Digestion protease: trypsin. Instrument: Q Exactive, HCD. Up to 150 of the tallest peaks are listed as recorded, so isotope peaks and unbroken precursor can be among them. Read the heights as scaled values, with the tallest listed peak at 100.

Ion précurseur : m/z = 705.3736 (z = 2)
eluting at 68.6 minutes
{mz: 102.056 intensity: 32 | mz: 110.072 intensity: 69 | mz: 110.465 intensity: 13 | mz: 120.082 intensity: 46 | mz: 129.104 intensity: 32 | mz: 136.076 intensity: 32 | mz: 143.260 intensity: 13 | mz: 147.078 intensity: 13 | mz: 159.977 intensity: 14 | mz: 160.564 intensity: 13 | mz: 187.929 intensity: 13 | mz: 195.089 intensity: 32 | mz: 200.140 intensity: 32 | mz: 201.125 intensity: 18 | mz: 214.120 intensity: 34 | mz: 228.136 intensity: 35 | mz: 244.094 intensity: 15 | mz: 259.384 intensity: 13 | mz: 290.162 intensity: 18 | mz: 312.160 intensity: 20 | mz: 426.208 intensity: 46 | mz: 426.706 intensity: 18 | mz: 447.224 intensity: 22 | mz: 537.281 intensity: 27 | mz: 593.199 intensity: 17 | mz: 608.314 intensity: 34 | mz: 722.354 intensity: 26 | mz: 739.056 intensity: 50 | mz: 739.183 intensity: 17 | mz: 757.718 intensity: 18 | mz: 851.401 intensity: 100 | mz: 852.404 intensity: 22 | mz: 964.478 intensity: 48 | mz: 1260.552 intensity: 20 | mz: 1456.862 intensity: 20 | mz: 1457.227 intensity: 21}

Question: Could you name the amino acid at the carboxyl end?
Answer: Threonine [T].

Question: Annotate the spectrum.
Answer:
195.09 b2 +HG
537.28 b5 +ITQ
608.31 b6 +A
722.35 b7 +N
851.40 b8 +E
426.21 b8^2
964.48 b9 +L
102.06 y1-18
290.16 b3-18
200.14 int(NL-28)
214.12 int(VN)
228.14 int(NL)
244.09 int(NE)
110.07 imm. H
426.71 b8^2+i
852.40 b8+i

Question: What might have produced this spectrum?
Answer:
1. HGITQANELVNLT: confident, 99%

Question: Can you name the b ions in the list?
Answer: b2, b5, b6, b7, b8 and b9.

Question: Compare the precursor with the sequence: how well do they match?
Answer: Compared with the calculated m/z (705.3728), the error amounts to +1.1 ppm.

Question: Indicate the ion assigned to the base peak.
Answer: m/z: 851.401 | Ion: b8 | Description: the first 8 residues (HGITQANE), charge 1+